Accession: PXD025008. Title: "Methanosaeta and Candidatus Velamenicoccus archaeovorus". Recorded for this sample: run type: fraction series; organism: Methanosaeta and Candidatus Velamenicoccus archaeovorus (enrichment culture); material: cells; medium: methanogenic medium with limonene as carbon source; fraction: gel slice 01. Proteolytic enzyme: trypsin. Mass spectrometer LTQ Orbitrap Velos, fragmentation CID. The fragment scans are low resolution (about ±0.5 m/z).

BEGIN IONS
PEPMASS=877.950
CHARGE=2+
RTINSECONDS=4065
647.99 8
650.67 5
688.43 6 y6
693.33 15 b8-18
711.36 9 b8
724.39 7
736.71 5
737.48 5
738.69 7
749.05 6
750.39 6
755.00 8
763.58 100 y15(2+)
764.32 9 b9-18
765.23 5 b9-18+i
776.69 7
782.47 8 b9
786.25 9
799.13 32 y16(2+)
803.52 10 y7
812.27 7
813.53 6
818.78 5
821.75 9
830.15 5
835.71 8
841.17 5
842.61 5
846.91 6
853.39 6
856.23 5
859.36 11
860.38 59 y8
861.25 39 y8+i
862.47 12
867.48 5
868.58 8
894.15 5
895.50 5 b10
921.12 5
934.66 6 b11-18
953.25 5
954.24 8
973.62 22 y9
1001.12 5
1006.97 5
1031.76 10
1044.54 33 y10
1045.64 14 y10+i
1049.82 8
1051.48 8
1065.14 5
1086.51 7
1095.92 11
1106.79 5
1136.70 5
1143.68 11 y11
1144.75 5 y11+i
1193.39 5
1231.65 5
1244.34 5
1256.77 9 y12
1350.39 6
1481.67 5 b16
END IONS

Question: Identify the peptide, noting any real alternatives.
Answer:
1. GTAPGDLVALGDDIADVR	near certain, 99%

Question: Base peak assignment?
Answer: That's y15(2+) at m/z 763.58, in other words the last 15 residues (PGDLVALGDDIADVR), charge 2+.

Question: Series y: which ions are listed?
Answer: y6, y7, y8, y9, y10, y11, y12, y15 and y16.

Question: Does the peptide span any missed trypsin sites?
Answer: No site was missed.

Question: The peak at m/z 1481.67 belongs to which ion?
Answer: For m/z 1481.67, the assignment is b16: the first 16 residues (GTAPGDLVALGDDIAD), charge 1+.